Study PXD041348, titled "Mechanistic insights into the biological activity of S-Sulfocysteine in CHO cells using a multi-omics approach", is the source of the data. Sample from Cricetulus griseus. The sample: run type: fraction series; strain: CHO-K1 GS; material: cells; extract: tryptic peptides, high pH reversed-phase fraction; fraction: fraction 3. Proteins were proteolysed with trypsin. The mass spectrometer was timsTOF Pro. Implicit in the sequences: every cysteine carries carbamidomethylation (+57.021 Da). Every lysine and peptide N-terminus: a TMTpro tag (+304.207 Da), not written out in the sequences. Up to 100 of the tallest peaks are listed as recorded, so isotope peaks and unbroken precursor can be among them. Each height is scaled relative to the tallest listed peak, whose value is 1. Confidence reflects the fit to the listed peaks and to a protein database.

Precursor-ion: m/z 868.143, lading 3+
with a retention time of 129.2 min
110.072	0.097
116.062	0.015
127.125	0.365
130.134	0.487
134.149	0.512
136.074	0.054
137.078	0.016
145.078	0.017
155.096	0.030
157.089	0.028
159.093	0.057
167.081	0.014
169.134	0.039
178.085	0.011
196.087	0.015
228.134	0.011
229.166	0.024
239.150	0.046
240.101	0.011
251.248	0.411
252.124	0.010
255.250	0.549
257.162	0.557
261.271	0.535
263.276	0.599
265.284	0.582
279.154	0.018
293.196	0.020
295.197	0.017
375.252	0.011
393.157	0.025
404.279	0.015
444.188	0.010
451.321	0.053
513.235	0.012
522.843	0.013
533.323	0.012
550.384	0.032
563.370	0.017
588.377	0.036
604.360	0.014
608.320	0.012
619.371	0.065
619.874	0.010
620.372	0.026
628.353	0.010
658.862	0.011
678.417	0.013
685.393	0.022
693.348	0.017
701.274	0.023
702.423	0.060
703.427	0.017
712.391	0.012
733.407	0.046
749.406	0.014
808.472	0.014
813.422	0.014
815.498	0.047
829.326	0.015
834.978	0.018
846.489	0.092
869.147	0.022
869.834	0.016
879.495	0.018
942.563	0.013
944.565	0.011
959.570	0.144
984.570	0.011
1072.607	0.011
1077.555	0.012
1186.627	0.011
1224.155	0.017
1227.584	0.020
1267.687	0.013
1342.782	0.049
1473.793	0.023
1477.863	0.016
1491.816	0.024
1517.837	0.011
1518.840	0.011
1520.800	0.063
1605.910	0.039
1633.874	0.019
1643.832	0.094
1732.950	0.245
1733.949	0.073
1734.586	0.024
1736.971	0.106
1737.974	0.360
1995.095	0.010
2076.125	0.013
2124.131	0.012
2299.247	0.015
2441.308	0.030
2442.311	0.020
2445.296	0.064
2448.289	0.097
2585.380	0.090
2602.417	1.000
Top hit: VEAELLPQCWEQINHK 0.90
Modified residues: only the fixed ones
Monoisotopic mass: 2601.3870 Da
Bond coverage: 11 of 15
Precursor neutral mass: 2601.407 Da
Order taken from the database: P7-W10, E11-Q12
Annotation: tag reporter (134.149), tag reporter (130.134), tag reporter (127.125), b6 (959.570), imm H (110.072), y10 (1643.832), b5 (846.489), y3 (702.423), imm W (159.093), y1 (451.321), y4 (815.498), b4 (733.407), y2 (588.377), y3-NH3 (685.393), y3 M+1 (703.427), b1 (404.279), b3 (604.360), y10-H2O++ (813.422), b2 (533.323), y6 (1072.607)